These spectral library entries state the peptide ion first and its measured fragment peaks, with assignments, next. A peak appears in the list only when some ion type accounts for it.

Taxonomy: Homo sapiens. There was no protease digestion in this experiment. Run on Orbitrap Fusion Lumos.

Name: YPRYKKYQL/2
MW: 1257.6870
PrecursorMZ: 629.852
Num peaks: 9
620.845 2 prec-H2O++
708.382 1 b5
836.477 4 b6
981.531 3 b7-H2O
999.540 5 b7
1095.628 2 y8
1110.572 7 b8-NH3
1127.598 9 b8
1258.693 100 prec
Chance of being right: 99%